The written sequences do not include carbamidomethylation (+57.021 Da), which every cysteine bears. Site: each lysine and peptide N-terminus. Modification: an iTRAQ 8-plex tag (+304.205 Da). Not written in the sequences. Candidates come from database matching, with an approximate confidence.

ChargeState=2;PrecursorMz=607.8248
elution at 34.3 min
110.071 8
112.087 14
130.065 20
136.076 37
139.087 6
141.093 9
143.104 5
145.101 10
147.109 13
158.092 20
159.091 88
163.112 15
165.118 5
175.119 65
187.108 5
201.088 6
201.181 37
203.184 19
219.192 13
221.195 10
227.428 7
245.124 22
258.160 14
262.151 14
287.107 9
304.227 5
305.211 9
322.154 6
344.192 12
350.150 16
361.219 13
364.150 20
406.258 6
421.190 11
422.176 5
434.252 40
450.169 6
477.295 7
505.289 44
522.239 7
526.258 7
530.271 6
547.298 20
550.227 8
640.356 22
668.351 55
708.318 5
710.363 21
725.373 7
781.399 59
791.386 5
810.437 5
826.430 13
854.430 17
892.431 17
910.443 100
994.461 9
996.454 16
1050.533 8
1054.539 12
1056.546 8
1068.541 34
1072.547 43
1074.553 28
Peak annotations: {"y1 +R": 175.119, "y2 +S": 262.151, "y3 +V": 361.219, "y4 +W": 547.298, "y5 +Y": 710.363, "y6 +A": 781.399, "b1 +E": 434.252, "b2 +A": 505.289, "b3 +Y": 668.351, "b4 +W": 854.430, "y1-17": 158.092, "y2-17": 245.124, "y3-17": 344.192, "y4-17": 530.271, "a1": 406.258, "a2": 477.295, "a3": 640.356, "internal VS": 187.108, "internal YW-28": 322.154, "internal YW": 350.150, "immonium R-17": 112.087, "immonium Y": 136.076, "immonium W": 159.091, "tag ion": 305.211}
Candidates: {"EAYWVSR": 0.99}
Modifications: only the fixed ones
Calculated mass: 1213.6398 Da
Mass error: -3.9 ppm
Bonds covered: 6 of 6
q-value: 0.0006
Species: Capra hircus
Precursor neutral mass: 1213.635 Da

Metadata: Source species: Capra hircus. Enzyme: trypsin. Mass spectrometer used: Q Exactive HF.